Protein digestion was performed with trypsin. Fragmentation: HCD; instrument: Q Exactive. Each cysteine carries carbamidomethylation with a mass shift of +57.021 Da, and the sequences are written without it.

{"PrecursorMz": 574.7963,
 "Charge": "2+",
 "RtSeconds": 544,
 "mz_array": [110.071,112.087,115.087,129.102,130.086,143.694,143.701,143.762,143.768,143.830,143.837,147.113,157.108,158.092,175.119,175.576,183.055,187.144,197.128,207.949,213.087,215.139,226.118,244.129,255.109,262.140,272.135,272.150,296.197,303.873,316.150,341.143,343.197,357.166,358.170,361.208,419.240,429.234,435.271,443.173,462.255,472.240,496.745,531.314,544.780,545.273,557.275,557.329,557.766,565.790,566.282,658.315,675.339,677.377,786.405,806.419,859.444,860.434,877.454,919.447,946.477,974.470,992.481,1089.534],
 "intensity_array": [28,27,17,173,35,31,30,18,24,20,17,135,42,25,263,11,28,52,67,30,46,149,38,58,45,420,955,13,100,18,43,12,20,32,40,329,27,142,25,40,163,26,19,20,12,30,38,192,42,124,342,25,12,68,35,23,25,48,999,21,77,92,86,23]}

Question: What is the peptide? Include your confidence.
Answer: RN[Deamidated]AESVKGMR
Reliability: confident
Competing matches: none found

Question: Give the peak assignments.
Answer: 112.087 is imm R-NH3, 157.108 is y1-H2O, 158.092 is y1-NH3, 175.119 is y1, 255.109 is b2-NH3, 272.135 is b2, 316.150 is ESV internal, 496.745 is y9²⁺, 565.790 is prec-H2O²⁺, 566.282 is prec-NH3²⁺, 658.315 is b6, 677.377 is y6, 786.405 is b7, 806.419 is y7, 859.444 is y8-H2O, 860.434 is y8-NH3, 877.454 is y8, 946.477 is a9, 974.470 is b9, 992.481 is y9